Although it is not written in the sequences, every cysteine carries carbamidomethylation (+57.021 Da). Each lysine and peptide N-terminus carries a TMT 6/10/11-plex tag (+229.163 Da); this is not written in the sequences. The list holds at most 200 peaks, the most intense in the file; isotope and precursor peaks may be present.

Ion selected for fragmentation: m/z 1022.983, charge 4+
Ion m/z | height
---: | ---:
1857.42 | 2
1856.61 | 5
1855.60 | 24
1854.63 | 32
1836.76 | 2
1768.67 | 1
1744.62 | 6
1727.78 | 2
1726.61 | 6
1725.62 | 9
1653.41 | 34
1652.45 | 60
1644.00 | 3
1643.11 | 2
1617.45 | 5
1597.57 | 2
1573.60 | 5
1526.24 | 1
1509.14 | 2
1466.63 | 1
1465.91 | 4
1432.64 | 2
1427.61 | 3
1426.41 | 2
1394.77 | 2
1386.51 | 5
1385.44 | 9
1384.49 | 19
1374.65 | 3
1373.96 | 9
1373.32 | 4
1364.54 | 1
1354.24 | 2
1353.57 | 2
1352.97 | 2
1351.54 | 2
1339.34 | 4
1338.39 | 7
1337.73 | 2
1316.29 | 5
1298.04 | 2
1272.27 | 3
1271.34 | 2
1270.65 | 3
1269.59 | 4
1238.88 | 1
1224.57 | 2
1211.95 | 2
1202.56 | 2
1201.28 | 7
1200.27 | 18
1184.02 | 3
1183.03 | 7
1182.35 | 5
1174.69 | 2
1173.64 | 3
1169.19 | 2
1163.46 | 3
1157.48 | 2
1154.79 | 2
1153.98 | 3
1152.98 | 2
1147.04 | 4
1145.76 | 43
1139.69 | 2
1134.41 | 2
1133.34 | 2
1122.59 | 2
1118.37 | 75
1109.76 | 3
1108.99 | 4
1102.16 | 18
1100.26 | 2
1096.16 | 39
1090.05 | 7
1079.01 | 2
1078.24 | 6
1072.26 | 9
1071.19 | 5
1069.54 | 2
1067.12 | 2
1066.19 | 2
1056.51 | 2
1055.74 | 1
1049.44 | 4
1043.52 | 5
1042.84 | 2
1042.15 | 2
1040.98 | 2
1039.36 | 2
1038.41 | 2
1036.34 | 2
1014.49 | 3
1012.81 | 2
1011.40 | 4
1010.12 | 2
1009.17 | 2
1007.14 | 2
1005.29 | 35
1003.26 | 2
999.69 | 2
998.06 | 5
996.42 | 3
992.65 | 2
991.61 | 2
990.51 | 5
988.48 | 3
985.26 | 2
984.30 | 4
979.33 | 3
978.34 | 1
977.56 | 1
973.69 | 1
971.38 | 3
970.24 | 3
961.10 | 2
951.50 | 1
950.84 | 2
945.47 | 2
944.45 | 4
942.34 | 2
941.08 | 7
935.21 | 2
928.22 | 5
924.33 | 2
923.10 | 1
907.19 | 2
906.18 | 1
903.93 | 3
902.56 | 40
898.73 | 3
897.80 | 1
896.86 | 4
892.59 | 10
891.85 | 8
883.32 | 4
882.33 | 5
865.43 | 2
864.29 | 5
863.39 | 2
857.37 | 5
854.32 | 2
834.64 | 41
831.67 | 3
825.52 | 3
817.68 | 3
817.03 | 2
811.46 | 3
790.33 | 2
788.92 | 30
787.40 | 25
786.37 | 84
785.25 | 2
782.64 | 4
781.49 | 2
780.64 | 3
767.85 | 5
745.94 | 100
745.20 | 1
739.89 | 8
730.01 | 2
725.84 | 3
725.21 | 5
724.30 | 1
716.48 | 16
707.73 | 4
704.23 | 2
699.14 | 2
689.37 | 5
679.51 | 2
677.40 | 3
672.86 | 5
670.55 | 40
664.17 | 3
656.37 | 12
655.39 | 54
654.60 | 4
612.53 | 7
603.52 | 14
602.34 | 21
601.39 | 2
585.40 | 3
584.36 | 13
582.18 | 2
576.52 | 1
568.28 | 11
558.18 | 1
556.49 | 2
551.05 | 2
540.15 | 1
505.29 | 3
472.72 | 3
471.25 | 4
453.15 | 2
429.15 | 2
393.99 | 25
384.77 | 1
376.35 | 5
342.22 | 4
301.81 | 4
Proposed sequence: LAGLAPGDDDDDPDEEPEPEDPRAPSSQSAPSPEK - 99%
Bond coverage: 18 of 34
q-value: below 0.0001
Protein match: Dehydrogenase/reductase SDR family member 13 (Dhrs13, Q5SS80)
Residues the ladder does not order: L1-G3, P6-D11, P13-E15, P19-E20, P22-A24, P25-Q28, E34-K35
Ion assignments:
y(19)³⁺: 745.94
y(5): 786.37
y(19)²⁺: 1118.37
b(30)²⁺: 1652.45
b(5): 655.39
y(30)³⁺: 1145.76
y(14)²⁺: 834.64
y(23)³⁺: 902.56
y(17)³⁺: 670.55
y(17)²⁺: 1005.29
b(16): 1854.63
y(20)³⁺: 788.92
y(5)²⁺: 393.99
y(5) isotope: 787.40
b(16) isotope: 1855.60
y(3): 602.34
b(12): 1384.49
b(4): 584.36
b(5) isotope: 656.37
b(15): 1725.62
b(12) isotope: 1385.44
b(24)²⁺: 1373.96
y(15)²⁺: 891.85
b(15) isotope: 1726.61
y(4): 689.37
y(6): 857.37
b(3): 471.25
y(7): 944.45
b(11): 1269.59
b(20)²⁺: 1153.98
b(11) isotope: 1270.65
y(2): 505.29
b(4) isotope: 585.40
y(18)²⁺: 1069.54
b(16)-H2O: 1836.76
y(7) isotope: 945.47

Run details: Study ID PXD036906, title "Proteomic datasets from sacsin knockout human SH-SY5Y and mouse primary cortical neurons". Organism of origin: Mus musculus. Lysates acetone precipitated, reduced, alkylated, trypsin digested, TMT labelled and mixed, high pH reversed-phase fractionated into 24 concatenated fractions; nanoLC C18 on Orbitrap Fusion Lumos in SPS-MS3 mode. Cleaved with trypsin. Fragmented using CID. Fragments were measured at unit resolution, so match them within 0.5 m/z.